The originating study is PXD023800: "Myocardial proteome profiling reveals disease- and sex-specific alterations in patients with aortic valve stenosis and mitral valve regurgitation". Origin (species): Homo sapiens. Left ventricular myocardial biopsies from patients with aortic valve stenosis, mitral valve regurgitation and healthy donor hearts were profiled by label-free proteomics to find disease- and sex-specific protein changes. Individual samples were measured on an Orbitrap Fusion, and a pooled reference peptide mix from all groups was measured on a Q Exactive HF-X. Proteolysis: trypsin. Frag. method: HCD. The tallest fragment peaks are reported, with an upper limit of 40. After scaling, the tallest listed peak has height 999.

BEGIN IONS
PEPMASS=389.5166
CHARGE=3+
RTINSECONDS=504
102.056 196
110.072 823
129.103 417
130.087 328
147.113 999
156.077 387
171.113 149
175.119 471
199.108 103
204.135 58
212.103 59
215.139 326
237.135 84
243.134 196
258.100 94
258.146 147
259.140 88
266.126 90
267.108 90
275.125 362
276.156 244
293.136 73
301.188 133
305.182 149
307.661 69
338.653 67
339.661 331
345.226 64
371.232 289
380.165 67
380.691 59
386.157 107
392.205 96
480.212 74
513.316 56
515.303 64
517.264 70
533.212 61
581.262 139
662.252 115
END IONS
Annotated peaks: {"y1 +H": 156.077, "y2 +H": 293.136, "y3 +V": 392.205, "b2 +HH": 275.125, "b4 +EE": 533.212, "b4++": 267.108, "b5 +E": 662.252, "b3-H2O": 386.157, "immonium E": 102.056, "immonium H": 110.072}
Candidate peptides: {"HHEEEIVHH": "very strong"}
Molecular formula: C50H71N17O16
Theoretical neutral mass: 1165.5265 Da
Precursor error: +1.3 ppm
Intensity explained: 30%
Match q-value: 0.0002
Species: Homo sapiens
Stretches of unproven order: none